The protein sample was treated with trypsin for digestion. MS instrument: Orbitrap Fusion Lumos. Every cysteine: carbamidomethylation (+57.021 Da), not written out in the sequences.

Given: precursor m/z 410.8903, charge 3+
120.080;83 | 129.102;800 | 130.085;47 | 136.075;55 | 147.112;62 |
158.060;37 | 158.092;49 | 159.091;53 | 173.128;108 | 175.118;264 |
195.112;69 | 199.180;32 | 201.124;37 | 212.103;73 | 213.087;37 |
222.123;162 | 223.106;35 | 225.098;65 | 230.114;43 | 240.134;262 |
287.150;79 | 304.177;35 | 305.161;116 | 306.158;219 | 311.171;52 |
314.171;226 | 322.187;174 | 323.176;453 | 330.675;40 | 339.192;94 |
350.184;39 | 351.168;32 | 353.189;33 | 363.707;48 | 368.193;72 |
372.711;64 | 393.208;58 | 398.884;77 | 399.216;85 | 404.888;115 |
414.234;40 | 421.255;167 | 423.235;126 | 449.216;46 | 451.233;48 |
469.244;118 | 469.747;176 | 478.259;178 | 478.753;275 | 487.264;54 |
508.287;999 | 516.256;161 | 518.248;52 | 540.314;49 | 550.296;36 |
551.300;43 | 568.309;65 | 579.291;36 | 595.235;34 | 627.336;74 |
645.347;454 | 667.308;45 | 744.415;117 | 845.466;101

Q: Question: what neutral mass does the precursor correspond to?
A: 1229.649 Da. Working: subtract the proton mass 1.00728 from the m/z, then multiply by 3.

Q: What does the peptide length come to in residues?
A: Peptide length = 10 residues.

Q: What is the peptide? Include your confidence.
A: EKQTVHSVFR 0.99

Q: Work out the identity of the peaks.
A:
508.287 y4
645.347 y5
323.176 y5²⁺
478.753 y8-NH3²⁺
175.118 y1
240.134 b2-H2O
314.171 y5-H2O²⁺
478.259 y8-H2O²⁺
322.187 y2
421.255 y3
423.235 y7²⁺
469.244 b4-H2O
744.415 y6
305.161 y2-NH3
404.888 precursor-H2O³⁺
173.128 TV-CO internal
845.466 y7
120.080 immonium F
627.336 y5-H2O
212.103 QT-H2O internal
368.193 b3-H2O
568.309 b5-H2O
225.098 HS internal
372.711 y6²⁺
487.264 y8²⁺
158.092 y1-NH3
363.707 y6-H2O²⁺
230.114 QT internal
414.234 y7-H2O²⁺
201.124 TV internal
304.177 y2-H2O
353.189 b6-H2O²⁺

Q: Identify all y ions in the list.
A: y1, y2, y3, y4, y5, y6, y7 and y8.

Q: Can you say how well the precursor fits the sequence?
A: Theoretical m/z 410.8912; mass error -2.1 ppm.

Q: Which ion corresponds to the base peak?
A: mz=508.287; ion=y4; description=the last 4 residues (SVFR), charge 1+